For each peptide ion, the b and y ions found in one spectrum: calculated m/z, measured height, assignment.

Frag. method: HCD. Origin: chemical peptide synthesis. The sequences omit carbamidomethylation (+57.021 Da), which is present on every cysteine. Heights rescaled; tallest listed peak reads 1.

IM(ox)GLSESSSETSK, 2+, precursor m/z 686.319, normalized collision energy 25
147.1128 | 0.03 (y1),
234.1448 | 0.07 (y2),
261.1267 | 0.75 (b2),
318.1482 | 0.35 (b3),
335.1925 | 0.09 (y3),
431.2323 | 0.29 (b4),
464.2351 | 0.03 (y4),
518.2643 | 0.05 (b5),
551.2672 | 0.06 (y5),
629.7770 | 0.52 (y12(2+)),
638.2991 | 0.11 (y6),
647.3069 | 0.05 (b6),
725.3312 | 0.25 (y7),
734.3389 | 0.02 (b7),
854.3738 | 0.19 (y8),
941.4058 | 0.70 (y9),
1037.4456 | 0.01 (b10),
1054.4899 | 0.08 (y10),
1111.5114 | 1.00 (y11),
1138.4933 | 0.01 (b11),
1258.5468 | 0.06 (y12)

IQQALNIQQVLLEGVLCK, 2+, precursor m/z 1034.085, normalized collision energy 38
147.1128 | 0.15 (y1),
242.1499 | 1.00 (b2),
307.1435 | 0.85 (y2),
370.2085 | 0.61 (b3),
420.2275 | 0.65 (y3),
441.2456 | 0.40 (b4),
519.2960 | 0.07 (y4),
554.3297 | 0.12 (b5),
576.3174 | 0.58 (y5),
668.3726 | 0.15 (b6),
705.3600 | 0.44 (y6),
781.4567 | 0.15 (b7),
818.4440 | 0.29 (y7),
931.5281 | 0.34 (y8),
1030.5966 | 0.13 (y9),
1158.6552 | 0.07 (y10),
1286.7137 | 0.08 (y11),
1399.7977 | 0.05 (y12)

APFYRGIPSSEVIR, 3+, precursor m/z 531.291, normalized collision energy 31
169.0972 | 0.19 (b2),
175.1190 | 0.14 (y1),
288.2030 | 0.06 (y2),
302.1767 | 0.02 (y5(2+)),
316.1656 | 0.02 (b3),
346.6794 | 0.03 (b6(2+)),
387.2714 | 0.17 (y3),
394.2191 | 0.93 (y7(2+)),
403.2214 | 0.13 (b7(2+)),
451.7478 | 0.03 (b8(2+)),
516.3140 | 0.12 (y4),
557.3224 | 0.03 (y10(2+)),
603.3461 | 0.29 (y5),
638.8541 | 0.33 (y11(2+)),
690.3781 | 0.35 (y6),
692.3515 | 0.07 (b6),
709.3774 | 0.02 (b13(2+)),
712.3882 | 1.00 (y12(2+)),
760.9146 | 0.32 (y13(2+)),
787.4308 | 0.48 (y7),
805.4355 | 0.23 (b7),
989.5203 | 0.01 (b9)

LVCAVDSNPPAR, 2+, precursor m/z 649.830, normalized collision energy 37
175.1190 | 0.17 (y1),
213.1598 | 0.27 (b2),
246.1561 | 0.03 (y2),
343.2088 | 0.12 (y3),
373.1904 | 0.26 (b3),
440.2616 | 1.00 (y4),
444.2275 | 0.10 (b4),
554.3045 | 0.17 (y5),
641.3365 | 0.87 (y6),
756.3635 | 0.92 (y7),
855.4319 | 0.77 (y8),
926.4690 | 0.65 (y9),
1086.4996 | 0.69 (y10),
1185.5681 | 0.04 (y11)

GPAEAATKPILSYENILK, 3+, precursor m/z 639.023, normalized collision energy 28
147.1128 | 0.13 (y1),
155.0815 | 0.72 (b2),
226.1186 | 0.57 (b3),
260.1969 | 0.18 (y2),
355.1612 | 0.33 (b4),
390.2185 | 0.02 (y6(2+)),
412.2191 | 0.04 (b9(2+)),
426.1983 | 0.17 (b5),
433.7346 | 0.03 (y7(2+)),
468.7611 | 0.03 (b10(2+)),
487.3239 | 0.10 (y4),
490.2766 | 0.03 (y8(2+)),
497.2354 | 0.09 (b6),
525.3031 | 0.03 (b11(2+)),
568.8192 | 0.02 (b12(2+)),
595.3450 | 0.29 (y10(2+)),
598.2831 | 0.07 (b7),
616.3665 | 0.14 (y5),
659.3925 | 0.16 (y11(2+)),
709.9163 | 0.13 (y12(2+)),
726.3781 | 0.10 (b8),
745.4349 | 0.47 (y13(2+)),
779.4298 | 0.21 (y6),
780.9534 | 0.92 (y14(2+)),
823.4308 | 0.02 (b9),
828.4356 | 0.03 (b16(2+)),
845.4747 | 0.60 (y15(2+)),
866.4618 | 0.67 (y7),
880.9933 | 0.88 (y16(2+)),
936.5149 | 0.08 (b10),
979.5459 | 0.37 (y8),
1049.5990 | 0.05 (b11),
1092.6299 | 0.06 (y9),
1189.6827 | 1.00 (y10),
1317.7777 | 0.02 (y11)

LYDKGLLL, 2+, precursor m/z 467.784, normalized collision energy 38
132.1019 | 1.00 (y1),
245.1860 | 0.35 (y2),
277.1547 | 0.22 (b2),
289.1526 | 0.01 (b5(2+)),
392.1816 | 0.17 (b3),
415.2915 | 0.01 (y4),
520.2766 | 0.18 (b4),
543.3865 | 0.20 (y5),
577.2980 | 0.93 (b5),
658.4134 | 0.22 (y6),
690.3821 | 0.52 (b6),
803.4662 | 0.05 (b7),
821.4767 | 0.09 (y7)

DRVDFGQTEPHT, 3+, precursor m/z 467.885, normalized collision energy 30
120.0655 | 0.27 (y1),
129.0659 | 0.06 (y2(2+)),
243.6190 | 0.02 (b4(2+)),
257.1244 | 0.19 (y2),
272.1353 | 0.08 (b2),
292.6374 | 0.02 (y5(2+)),
345.6639 | 0.12 (b6(2+)),
354.1772 | 0.82 (y3),
356.6667 | 0.02 (y6(2+)),
371.2037 | 0.08 (b3),
385.1774 | 0.02 (y7(2+)),
460.2170 | 0.02 (b8(2+)),
483.2198 | 0.10 (y4),
486.2307 | 1.00 (b4),
584.2675 | 0.34 (y5),
633.2991 | 0.43 (b5),
690.3206 | 0.41 (b6),
712.3260 | 0.02 (y6),
769.3475 | 0.04 (y7),
818.3792 | 0.11 (b7)